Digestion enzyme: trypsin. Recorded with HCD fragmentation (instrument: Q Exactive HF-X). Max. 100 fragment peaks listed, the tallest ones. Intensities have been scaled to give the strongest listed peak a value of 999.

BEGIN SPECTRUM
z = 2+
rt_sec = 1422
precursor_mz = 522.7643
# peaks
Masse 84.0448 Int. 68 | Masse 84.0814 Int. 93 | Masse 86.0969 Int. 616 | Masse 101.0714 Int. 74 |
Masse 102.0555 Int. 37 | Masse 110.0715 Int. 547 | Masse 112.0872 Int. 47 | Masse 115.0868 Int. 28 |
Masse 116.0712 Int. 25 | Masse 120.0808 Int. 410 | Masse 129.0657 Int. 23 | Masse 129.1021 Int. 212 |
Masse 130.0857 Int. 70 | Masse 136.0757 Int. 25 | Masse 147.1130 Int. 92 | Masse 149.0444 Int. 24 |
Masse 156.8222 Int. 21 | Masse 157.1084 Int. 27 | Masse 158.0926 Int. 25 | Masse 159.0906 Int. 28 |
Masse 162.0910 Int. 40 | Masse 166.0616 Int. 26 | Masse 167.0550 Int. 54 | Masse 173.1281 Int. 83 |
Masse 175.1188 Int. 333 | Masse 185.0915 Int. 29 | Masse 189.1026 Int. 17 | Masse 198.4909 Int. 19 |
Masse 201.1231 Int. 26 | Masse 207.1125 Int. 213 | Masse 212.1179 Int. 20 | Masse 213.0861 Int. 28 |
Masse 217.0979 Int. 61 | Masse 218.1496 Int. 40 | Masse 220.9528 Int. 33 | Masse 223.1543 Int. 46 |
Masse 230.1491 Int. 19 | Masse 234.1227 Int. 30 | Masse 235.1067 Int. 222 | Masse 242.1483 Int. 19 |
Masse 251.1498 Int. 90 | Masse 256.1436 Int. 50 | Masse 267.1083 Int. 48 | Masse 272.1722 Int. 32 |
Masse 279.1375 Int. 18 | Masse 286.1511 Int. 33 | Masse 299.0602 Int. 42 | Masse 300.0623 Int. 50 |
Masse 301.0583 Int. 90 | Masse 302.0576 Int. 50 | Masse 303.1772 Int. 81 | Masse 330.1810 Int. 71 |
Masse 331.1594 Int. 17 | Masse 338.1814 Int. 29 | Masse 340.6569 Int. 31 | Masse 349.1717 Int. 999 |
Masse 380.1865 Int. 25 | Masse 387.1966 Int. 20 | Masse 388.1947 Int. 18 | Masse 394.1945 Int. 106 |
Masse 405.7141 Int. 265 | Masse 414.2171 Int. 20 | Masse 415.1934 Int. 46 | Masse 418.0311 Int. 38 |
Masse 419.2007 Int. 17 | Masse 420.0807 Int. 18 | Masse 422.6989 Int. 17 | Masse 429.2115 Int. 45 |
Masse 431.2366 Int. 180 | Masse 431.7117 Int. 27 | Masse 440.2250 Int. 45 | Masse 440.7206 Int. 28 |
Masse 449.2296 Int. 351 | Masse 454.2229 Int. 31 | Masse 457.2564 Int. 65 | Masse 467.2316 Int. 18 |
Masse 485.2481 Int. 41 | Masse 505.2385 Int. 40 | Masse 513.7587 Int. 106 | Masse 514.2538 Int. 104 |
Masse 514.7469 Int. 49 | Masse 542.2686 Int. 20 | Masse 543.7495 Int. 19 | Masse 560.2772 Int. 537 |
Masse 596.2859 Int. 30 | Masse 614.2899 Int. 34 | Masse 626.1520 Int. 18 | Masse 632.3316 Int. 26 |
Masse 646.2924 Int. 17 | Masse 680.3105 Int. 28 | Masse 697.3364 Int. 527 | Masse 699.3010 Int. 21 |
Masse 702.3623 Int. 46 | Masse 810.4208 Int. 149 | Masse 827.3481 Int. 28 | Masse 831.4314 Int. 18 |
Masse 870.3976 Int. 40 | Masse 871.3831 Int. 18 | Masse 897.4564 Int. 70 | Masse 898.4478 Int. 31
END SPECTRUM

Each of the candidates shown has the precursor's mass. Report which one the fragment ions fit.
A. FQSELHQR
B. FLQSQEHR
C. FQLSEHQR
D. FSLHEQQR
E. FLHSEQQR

FSLHEQQR, labeled D. Matched b and y fragment ions: 5 for A, 4 for B, 5 for C, 13 for D and 9 for E.

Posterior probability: 99%
Peaks accounted for: 175.1188: y1 | 303.1772: y2 | 431.2366: y3 | 560.2772: y4 | 697.3364: y5 | 349.1717: y5^2 | 810.4208: y6 | 405.7141: y6^2 | 897.4564: y7 | 449.2296: y7^2 | 235.1067: b2 | 485.2481: b4 | 614.2899: b5 | 157.1084: y1-H2O | 158.0926: y1-NH3 | 286.1511: y2-NH3 | 542.2686: y4-H2O | 680.3105: y5-NH3 | 340.6569: y5-NH3^2 | 440.2250: y7-H2O^2 | 440.7206: y7-NH3^2 | 217.0979: b2-H2O | 330.1810: b3-H2O | 234.1227: b4-H2O^2 | 596.2859: b5-H2O | 207.1125: a2 | 457.2564: a4 | 513.7587: p-H2O^2 | 514.2538: p-NH3^2 | 173.1281: internal SL-CO | 201.1231: internal SL | 223.1543: internal LH-CO | 251.1498: internal LH | 267.1083: internal HE | 338.1814: internal SLH | 84.0448: E-H2O immonium | 86.0969: L/I immonium | 101.0714: Q immonium | 102.0555: E immonium | 110.0715: H immonium | 112.0872: R-NH3 immonium | 120.0808: F immonium